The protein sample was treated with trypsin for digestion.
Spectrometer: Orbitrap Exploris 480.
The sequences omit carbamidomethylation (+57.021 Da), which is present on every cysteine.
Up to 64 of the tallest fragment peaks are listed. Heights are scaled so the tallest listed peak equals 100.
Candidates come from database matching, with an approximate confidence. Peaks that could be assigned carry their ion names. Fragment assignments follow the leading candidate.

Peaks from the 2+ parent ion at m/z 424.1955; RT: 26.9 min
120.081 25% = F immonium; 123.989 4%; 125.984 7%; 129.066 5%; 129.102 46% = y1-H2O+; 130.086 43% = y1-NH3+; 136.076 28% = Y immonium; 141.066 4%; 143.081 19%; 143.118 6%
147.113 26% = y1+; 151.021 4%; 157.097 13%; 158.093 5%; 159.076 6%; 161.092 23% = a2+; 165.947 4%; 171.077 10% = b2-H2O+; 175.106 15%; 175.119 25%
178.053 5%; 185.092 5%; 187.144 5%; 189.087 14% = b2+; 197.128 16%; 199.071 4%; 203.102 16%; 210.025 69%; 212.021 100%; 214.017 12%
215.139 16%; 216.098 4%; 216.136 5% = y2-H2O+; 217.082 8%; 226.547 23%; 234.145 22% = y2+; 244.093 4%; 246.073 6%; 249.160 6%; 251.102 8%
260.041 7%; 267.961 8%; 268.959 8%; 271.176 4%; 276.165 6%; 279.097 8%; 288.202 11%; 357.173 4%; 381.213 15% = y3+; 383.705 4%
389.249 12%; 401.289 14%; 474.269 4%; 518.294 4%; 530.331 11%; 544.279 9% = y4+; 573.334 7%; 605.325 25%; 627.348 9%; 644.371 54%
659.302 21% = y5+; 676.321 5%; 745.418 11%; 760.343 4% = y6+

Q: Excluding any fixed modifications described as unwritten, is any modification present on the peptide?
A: No.

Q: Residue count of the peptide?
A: It has 7 residues.

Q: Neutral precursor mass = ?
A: The neutral mass is 846.376 Da, from (m/z − 1.00728) × 2.

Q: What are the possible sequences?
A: STDYFSK (prob. 99%)

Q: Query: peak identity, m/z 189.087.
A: The peak at m/z 189.087 is assigned to b2+, which represents the first 2 residues (ST), charge 1+.

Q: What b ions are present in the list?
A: b2.

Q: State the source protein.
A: RND transporter (CBS1_00335, A0ABX5QPI9), residues 388 to 394.